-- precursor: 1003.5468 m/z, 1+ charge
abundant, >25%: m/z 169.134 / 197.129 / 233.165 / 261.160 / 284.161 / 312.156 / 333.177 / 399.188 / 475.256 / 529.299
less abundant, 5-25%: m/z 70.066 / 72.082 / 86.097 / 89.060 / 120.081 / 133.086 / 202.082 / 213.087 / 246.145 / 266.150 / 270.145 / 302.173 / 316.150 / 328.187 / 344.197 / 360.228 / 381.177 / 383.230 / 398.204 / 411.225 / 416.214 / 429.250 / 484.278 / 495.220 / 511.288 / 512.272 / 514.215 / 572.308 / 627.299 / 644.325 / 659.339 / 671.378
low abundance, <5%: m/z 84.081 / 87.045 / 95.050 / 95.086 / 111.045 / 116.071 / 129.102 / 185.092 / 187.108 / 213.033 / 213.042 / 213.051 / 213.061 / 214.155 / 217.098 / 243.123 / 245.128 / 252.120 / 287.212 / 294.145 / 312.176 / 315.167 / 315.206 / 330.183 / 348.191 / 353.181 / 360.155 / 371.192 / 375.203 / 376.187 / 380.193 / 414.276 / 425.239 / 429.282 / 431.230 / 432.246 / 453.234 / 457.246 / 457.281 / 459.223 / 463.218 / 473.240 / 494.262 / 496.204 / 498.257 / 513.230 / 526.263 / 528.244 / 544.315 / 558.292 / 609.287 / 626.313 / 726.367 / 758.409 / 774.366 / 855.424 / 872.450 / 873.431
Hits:
#1 FIVDPVSNL: 99%
Theoretical neutral mass: 1002.5386 Da; Precursor mass error: +0.9 ppm; Bond coverage: 7 of 8; Protein match: Desmoplakin (DSP, P15924); Species: Homo sapiens; Neutral mass: 1002.540 Da
Assigned peaks: 246.145: y2 | 333.177: y3 | 432.246: y4 | 529.299: y5 | 644.325: y6 | 261.160: b2 | 360.228: b3 | 475.256: b4 | 572.308: b5 | 671.378: b6 | 758.409: b7 | 872.450: b8 | 315.167: y3-H2O | 511.288: y5-H2O | 512.272: y5-NH3 | 626.313: y6-H2O | 627.299: y6-NH3 | 726.367: y7-NH3 | 457.246: b4-H2O | 855.424: b8-NH3 | 233.165: a2 | 544.315: a5 | 169.134: internal-PV-CO | 185.092: internal-DP-CO | 187.108: internal-VS | 197.129: internal-PV | 202.082: internal-SN | 213.087: internal-DP | 266.150: internal-PVS-H2O | 284.161: internal-PVS | 312.156: internal-VDP | 328.187: internal-IVD | 398.204: internal-PVSN | 399.188: internal-DPVS | 411.225: internal-VDPV | 425.239: internal-IVDP | 70.066: immonium P | 72.082: immonium V | 86.097: immonium L/I | 120.081: immonium F

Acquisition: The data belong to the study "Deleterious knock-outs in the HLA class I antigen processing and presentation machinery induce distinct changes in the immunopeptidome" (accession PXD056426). The analysed material came from Homo sapiens. HLA-I complexes immunoprecipitated with cross-linked W6/32 antibody from 10^8 cells, C18 desalting, iRT spike-in; Easy-nLC 1200 with 450 mm C18 column, 120 min gradient, Q Exactive HF-X, DDA Top20 and DIA. Sample conditions: strain: HAP1; material: cultured cells; extract: HLA class I immunopeptides (W6/32 immunoprecipitation). The workflow contained no protease digestion step. The technique used to fragment the peptides was HCD.